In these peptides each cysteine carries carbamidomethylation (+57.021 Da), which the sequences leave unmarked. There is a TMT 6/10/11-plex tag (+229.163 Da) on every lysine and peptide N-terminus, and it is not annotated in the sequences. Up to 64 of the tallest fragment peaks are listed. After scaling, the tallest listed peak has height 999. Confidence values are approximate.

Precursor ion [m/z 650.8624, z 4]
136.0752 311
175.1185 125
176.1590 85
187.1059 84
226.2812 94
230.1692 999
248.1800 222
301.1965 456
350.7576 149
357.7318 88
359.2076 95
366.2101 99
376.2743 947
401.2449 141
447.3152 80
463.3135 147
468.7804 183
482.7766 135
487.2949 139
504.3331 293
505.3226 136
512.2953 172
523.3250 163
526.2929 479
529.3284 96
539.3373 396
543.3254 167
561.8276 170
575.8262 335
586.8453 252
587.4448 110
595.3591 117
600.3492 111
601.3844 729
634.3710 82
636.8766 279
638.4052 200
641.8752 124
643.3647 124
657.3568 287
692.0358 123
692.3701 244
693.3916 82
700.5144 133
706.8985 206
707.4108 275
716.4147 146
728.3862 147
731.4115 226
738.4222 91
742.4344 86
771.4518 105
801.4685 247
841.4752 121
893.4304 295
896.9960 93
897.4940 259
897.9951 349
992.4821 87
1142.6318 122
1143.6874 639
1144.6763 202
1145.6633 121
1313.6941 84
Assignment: KIPQCSQLQEDVDPQK (0.99)
Mods: only the fixed ones
Calculated mass: 2599.4248 Da
Mass error: -1.7 ppm
Share of listed intensity explained: 38%
Cleavages seen: 10 of 15
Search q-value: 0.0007
Protein: Centromere protein L (CENPL, Q8N0S6)
Location: 48-63
Protein's organism: Homo sapiens
Residues the ladder does not order: K1-I2, P3-Q4, Q7-L8, E10-V12
Identified fragments: 230.1692: tag ion | 301.1965: y3^2+ | 350.7576: b2^2+ | 376.2743: y1 | 463.3135: b4^2+ | 504.3331: y2 | 543.3254: b5^2+ | 586.8453: b6^2+ | 601.3844: y3 | 641.8752: b7-H2O^2+ | 700.5144: b2 | 707.4108: b8^2+ | 716.4147: y4 | 771.4518: b9^2+ | 893.4304: y13-H2O^2+

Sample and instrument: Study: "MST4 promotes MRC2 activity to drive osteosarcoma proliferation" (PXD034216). The sample was sourced from Homo sapiens. Sample details: strain: SaOS-2; material: osteosarcoma cells; tmt mix: MST4 overexpression and empty vector control, three replicates each. The digesting enzyme was trypsin. Mass spectrometer Orbitrap Fusion, fragmentation HCD.